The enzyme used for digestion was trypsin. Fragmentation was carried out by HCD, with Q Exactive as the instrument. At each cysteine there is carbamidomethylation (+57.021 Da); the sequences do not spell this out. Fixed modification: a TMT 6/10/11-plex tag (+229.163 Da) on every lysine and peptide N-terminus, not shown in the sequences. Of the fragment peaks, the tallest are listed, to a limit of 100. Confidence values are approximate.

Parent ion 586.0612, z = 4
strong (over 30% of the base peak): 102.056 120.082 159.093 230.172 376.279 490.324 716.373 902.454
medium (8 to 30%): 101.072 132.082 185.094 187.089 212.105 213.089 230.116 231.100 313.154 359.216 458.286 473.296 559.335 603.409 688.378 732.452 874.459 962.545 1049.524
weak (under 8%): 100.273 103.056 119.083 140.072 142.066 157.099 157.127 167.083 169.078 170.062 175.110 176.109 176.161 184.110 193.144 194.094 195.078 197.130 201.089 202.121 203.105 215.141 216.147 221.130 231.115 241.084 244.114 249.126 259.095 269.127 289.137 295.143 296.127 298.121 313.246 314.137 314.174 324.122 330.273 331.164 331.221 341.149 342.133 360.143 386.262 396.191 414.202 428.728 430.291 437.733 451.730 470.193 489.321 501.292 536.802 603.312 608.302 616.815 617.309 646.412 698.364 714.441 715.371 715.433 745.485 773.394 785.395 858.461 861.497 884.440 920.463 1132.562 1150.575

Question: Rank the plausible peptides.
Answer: EVEEWFTTQTEELNK
P(correct): 99%

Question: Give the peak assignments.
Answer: 376.279: y1, 490.324: y2, 603.409: y3, 732.452: y4, 861.497: y5, 962.545: y6, 359.216: b1, 458.286: b2, 716.373: b4, 902.454: b5, 1049.524: b6, 1150.575: b7, 473.296: y2-NH3, 714.441: y4-H2O, 715.433: y4-NH3, 536.802: y7-H2O²⁺, 698.364: b4-H2O, 884.440: b5-H2O, 1132.562: b7-H2O, 331.221: a1, 430.291: a2, 559.335: a3, 688.378: a4, 874.459: a5, 175.110: internal TT-CO, 185.094: internal TT-H2O, 202.121: internal TQ-CO, 203.105: internal TT, 212.105: internal TQ-H2O, 213.089: internal TE-H2O, 221.130: internal FT-CO, 230.116: internal TQ, 231.100: internal TE, 231.115: internal FT-H2O, 241.084: internal EE-H2O, 249.126: internal FT, 259.095: internal EE, 313.154: internal TTQ-H2O, 331.164: internal TTQ, 342.133: internal TEE-H2O, 360.143: internal TEE, 101.072: Imm-Q, 102.056: Imm-E, 120.082: Imm-F, 159.093: Imm-W, 230.172: tag ion